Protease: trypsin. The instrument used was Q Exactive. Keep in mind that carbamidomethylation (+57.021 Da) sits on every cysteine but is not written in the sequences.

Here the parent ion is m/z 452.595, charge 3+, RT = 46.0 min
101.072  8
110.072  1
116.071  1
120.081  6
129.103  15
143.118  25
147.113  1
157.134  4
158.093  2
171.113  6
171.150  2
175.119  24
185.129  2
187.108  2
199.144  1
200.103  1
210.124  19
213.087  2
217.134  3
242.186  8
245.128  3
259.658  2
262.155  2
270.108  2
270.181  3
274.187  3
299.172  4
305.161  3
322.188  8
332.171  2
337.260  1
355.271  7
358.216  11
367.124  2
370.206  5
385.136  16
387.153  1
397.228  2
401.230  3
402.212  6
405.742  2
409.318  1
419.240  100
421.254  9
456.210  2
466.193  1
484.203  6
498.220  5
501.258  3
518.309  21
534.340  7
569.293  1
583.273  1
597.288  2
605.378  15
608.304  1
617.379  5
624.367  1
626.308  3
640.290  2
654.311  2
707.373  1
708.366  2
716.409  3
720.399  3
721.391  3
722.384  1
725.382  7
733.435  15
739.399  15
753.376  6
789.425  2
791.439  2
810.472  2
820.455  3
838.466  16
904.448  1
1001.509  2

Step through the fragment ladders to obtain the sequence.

Precursor m/z 452.595 at 3+ works out to 1354.763 Da neutral mass.

y ions read from the C-terminal end; the starting point is water plus a proton (19.018):
y1 175.119: +156.101 = R
y2 322.188: +147.069 = F
y3 419.240: +97.052 = P
y4 518.309: +99.069 = V
y5 617.379: +99.070 = V
y7 789.425: +172.046 = possibly D + G
y8 904.448: +115.023 = D
y9 1001.509: +97.061 = P
Subtract the last y ion from the whole peptide (MH+): 354.26 = a gap (residues unknown)

b ladder, starting at 1.007 for a proton, read from the N-terminus:
b2 242.186: +241.179 = possibly K + L/I
b3 355.271: +113.085 = L/I
b 624.367: +269.096 = a gap (residues unknown)
b 739.399: +115.032 = D
b 838.466: +99.067 = V

Joining the ladders at b 624.367 and y 789.425: 57.01 = G

These singly charged ions give only part of the sequence: {241.179}LPDGDVVPFR. Mass does not tell L from I, so L stands for either.

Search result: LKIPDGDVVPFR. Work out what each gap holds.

LK weighs 241.179, for the gap of 241.179.
The peptide's calculated mass is 1354.761 Da.

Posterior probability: 0.99
Explained peaks: immonium F 120.081, y1-NH3 158.093, VV-CO internal 171.150, y1 175.119, VV internal 199.144, y3^2 210.124, PD internal 213.087, PF-CO internal 217.134, b2 242.186, PF internal 245.128, y4^2 259.658, PDG internal 270.108, y2-NH3 305.161, y2 322.188, b3-H2O 337.260, b3 355.271, b7^2 370.206, PDGD internal 385.136, DGDV internal 387.153, y3-H2O 401.230, y3-NH3 402.212, y3 419.240, PDGDV internal 484.203, y9^2 501.258, y4 518.309, PDGDVV internal 583.273, y5 617.379, b6 624.367, b7-H2O 721.391, b7-H2O iso1 722.384, b7 739.399, y7 789.425, a8 810.472, b8-H2O 820.455, b8 838.466, y8 904.448, y9 1001.509